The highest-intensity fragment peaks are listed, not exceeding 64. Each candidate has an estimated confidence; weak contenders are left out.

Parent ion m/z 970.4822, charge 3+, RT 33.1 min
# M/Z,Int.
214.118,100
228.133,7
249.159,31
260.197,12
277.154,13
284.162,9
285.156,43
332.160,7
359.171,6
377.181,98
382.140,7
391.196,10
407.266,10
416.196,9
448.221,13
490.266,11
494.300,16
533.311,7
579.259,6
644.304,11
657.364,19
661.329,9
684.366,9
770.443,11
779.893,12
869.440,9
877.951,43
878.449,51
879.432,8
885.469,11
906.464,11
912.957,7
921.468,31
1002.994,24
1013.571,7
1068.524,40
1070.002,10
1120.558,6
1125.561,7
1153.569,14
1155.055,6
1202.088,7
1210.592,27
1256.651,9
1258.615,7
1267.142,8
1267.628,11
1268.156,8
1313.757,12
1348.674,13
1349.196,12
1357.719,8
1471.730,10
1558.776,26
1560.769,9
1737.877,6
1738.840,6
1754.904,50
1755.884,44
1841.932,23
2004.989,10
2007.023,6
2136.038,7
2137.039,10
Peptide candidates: {"NVYINGIMYSPVSNTNEKDIYSFLK": "99%"}
PTMs: none; Theoretical neutral mass: 2908.4317 Da; Precursor mass error: -2.4 ppm; Explained intensity: 82%; Residues the ladder does not order: N1-V2, P11-V12, N16-E17, L24-K25
Ion assignments: 214.118 (b2); 377.181 (b3); 878.449 (y15++ 13C); 1754.904 (y15); 285.156 (internal ING); 877.951 (y15++); 1068.524 (b9); 921.468 (y16++); 249.159 (internal YI-CO); 1210.592 (y21++); 1558.776 (y13); 1002.994 (y17++); 1841.932 (y16); 657.364 (y5); 494.300 (y4); 1153.569 (y20++); 277.154 (internal YI); 1348.674 (y23++); 448.221 (internal YING); 260.197 (y2); 779.893 (y13++); 770.443 (y6); 490.266 (b4); 644.304 (b6-NH3); 885.469 (y7); 2137.039 (y18 13C); 1471.730 (y12); 2004.989 (y17); 391.196 (internal YIN); 407.266 (y3); 661.329 (b6); 416.196 (internal NGIM); 284.162 (internal SPV); 869.440 (y15-NH3++); 1256.651 (y10); 1357.719 (y11); 1267.142 (y22++); 912.957 (y16-NH3++); 1013.571 (y8); 1202.088 (y21-NH3++); 228.133 (internal IN); 2136.038 (y18); 1258.615 (y22-NH3++); 1737.877 (y15-NH3); 359.171 (b3-H2O)

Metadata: Proteolysis was carried out with trypsin. Spectra from Orbitrap Exploris 240, fragmentation method HCD.